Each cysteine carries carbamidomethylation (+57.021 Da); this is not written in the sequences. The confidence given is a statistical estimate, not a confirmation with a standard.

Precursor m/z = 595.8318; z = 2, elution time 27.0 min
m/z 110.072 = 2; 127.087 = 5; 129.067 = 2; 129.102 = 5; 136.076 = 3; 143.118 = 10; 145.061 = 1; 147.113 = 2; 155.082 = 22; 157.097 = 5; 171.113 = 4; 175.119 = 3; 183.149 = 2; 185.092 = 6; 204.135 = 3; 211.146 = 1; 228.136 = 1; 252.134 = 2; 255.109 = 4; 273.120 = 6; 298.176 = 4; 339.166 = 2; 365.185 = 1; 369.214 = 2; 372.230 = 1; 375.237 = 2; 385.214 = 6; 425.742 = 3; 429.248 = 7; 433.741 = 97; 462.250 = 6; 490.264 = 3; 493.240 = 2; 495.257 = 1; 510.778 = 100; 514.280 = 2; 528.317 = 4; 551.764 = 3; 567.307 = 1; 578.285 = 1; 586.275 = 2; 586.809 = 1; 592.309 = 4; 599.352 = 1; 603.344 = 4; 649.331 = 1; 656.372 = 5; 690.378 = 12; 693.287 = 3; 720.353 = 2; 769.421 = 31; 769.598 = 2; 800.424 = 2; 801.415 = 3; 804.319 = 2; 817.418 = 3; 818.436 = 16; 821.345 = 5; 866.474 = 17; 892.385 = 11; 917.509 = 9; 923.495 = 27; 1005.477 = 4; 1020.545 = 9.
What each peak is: 147.113 [y1 +K] | 204.135 [y2 +G] | 429.248 [y5 +GPA] | 528.317 [y6 +V] | 599.352 [y7 +A] | 656.372 [y8 +G] | 769.421 [y9 +P(+15.99)] | 385.214 [y9(2+)] | 866.474 [y10 +P] | 433.741 [y10(2+)] | 923.495 [y11 +G] | 462.250 [y11(2+)] | 1020.545 [y12 +P] | 510.778 [y12(2+)] | 171.113 [b2 +GL] | 592.309 [b7] | 129.102 [y1-H2O] | 143.118 [a2] | 127.087 [internal PG-CO] | 129.067 [internal GA] | 155.082 [internal PG] | 157.097 [internal VG] | 183.149 [internal LP-CO] | 211.146 [internal LP] | 228.136 [internal GAV] | 252.134 [internal PGP] | 339.166 [internal PP(+15.99)GA] | 365.185 [internal PGPP(+15.99)] | 493.240 [internal PGPP(+15.99)GA] | 495.257 [internal PP(+15.99)GAVG]
Match: GLPGPP(+15.99)GAVGPAGK
Estimated probability: 90%
Modified residues: oxidation on P6
Matched intensity: 75%
Measured neutral mass: 1189.649 Da

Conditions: Organism(s): Mus musculus. Experimental condition: material: primary myoblasts; genotype: floxed control (Tnf flox); time: 2 days differentiation; extract: nuclear protein fraction. The protease here was trypsin. The instrument was Orbitrap Exploris 480, and the fragmentation method was HCD.